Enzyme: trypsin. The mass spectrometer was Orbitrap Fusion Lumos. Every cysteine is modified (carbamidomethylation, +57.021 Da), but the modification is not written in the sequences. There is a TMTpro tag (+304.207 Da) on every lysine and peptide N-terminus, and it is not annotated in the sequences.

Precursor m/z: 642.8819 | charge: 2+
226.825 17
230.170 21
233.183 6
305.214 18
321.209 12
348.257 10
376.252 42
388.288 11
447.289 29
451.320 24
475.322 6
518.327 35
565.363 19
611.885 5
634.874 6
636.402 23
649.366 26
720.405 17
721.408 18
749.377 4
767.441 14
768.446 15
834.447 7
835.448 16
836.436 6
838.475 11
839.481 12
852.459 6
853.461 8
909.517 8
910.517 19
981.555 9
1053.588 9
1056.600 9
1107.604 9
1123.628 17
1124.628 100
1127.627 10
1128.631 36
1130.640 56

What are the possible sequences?
AAAMANK
Confidence: near certain

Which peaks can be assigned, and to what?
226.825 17 unknown
230.170 21 unknown
233.183 6 unknown
305.214 18 intact tag
321.209 12 unknown
348.257 10 a(1)+
376.252 42 b(1)+
388.288 11 unknown
447.289 29 b(2)+
451.320 24 y(1)+
475.322 6 unknown
518.327 35 b(3)+
565.363 19 y(2)+
611.885 5 unknown
634.874 6 unknown
636.402 23 y(3)+
649.366 26 b(4)+
720.405 17 b(5)+
721.408 18 unknown
749.377 4 unknown
767.441 14 y(4)+
768.446 15 unknown
834.447 7 b(6)+
835.448 16 unknown
836.436 6 unknown
838.475 11 y(5)+
839.481 12 unknown
852.459 6 unknown
853.461 8 unknown
909.517 8 y(6)+
910.517 19 unknown
981.555 9 unknown
1053.588 9 unknown
1056.600 9 unknown
1107.604 9 unknown
1123.628 17 unknown
1124.628 100 unknown
1127.627 10 unknown
1128.631 36 unknown
1130.640 56 unknown

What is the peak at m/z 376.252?
At m/z 376.252 the ion is b(1)+, which denotes the first residue (A), charge 1+.